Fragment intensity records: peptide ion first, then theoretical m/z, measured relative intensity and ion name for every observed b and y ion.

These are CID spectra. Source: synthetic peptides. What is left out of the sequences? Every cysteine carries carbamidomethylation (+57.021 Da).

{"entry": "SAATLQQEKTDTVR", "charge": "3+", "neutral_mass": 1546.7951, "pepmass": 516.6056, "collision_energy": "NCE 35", "peakList": [[159.076, 5, "b2"], [230.114, 3, "b3"], [331.161, 3, "b4"], [360.206, 2, "y6++"], [444.245, 2, "b5"], [479.254, 1, "b9++"], [488.757, 2, "y8++"], [490.262, 1, "y4"], [552.786, 12, "y9++"], [587.291, 1, "b11++"], [591.310, 2, "y5"], [609.328, 18, "y10++"], [659.852, 36, "y11++"], [687.349, 2, "b13++"], [695.370, 100, "y12++"], [730.889, 1, "y13++"]]}

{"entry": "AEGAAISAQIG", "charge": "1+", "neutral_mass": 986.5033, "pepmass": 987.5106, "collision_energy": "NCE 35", "peakList": [[400.183, 3, "b5"], [475.251, 2, "y5"], [513.267, 9, "b6"], [588.335, 2, "y6"], [600.299, 4, "b7"], [659.372, 1, "y7"], [671.336, 10, "b8"], [787.431, 2, "y9"], [799.394, 48, "b9"], [912.479, 100, "b10"]]}

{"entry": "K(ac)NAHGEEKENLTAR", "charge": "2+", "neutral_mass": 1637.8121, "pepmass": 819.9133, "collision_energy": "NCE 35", "peakList": [[285.156, 5, "b2"], [347.204, 7, "y3"], [356.193, 12, "b3"], [460.288, 4, "y4"], [493.252, 23, "b4"], [533.252, 1, "b9++"], [550.273, 8, "b5"], [573.791, 3, "y10++"], [574.331, 32, "y5"], [642.321, 53, "y11++"], [646.815, 1, "b11++"], [677.839, 46, "y12++"], [679.316, 22, "b6"], [697.339, 2, "b12++"], [703.373, 25, "y6"], [732.857, 1, "b13++"], [734.861, 19, "y13++"], [808.358, 21, "b7"], [831.468, 32, "y7"], [936.453, 12, "b8"], [960.511, 34, "y8"], [1065.496, 5, "b9"], [1089.553, 18, "y9"], [1146.575, 100, "y10"], [1179.539, 5, "b10"], [1283.634, 31, "y11"], [1292.623, 9, "b11"], [1354.671, 10, "y12"], [1393.671, 2, "b12"], [1464.708, 9, "b13"]]}